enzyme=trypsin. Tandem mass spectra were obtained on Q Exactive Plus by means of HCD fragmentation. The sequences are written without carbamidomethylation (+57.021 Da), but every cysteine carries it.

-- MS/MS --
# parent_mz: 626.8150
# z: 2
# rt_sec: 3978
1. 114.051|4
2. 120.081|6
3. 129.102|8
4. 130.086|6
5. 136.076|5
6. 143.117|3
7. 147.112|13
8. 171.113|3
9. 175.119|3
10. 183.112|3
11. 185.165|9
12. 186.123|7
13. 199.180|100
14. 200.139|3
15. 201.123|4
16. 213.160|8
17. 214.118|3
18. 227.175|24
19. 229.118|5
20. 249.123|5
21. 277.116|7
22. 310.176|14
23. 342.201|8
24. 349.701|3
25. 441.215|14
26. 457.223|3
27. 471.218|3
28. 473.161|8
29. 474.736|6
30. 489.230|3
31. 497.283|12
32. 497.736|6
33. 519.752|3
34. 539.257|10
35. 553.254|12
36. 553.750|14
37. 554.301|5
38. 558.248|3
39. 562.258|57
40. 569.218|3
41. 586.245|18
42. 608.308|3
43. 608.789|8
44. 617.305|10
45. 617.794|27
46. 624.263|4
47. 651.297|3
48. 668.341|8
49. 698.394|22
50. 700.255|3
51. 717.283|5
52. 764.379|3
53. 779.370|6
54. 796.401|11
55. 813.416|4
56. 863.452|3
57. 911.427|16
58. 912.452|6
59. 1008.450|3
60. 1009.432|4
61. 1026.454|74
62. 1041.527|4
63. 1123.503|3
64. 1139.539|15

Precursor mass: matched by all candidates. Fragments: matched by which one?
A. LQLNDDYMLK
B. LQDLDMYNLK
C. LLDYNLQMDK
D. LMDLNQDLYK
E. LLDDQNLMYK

Answer: E, LLDDQNLMYK.

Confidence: 99%
Peaks accounted for:
- y1, 147.112
- y2, 310.176
- y3, 441.215
- y4, 554.301
- y5, 668.341
- y6, 796.401
- y7, 911.427
- y8, 1026.454
- y9, 1139.539
- b2, 227.175
- b3, 342.201
- b4, 457.223
- y1-H2O, 129.102
- y1-NH3, 130.086
- y6-NH3, 779.370
- y8-H2O, 1008.450
- y8-NH3, 1009.432
- a2, 199.180
- internal-LD-CO, 201.123
- internal-LD, 229.118
- internal-DQNL, 471.218
- internal-DDQN, 473.161
- Imm-Y, 136.076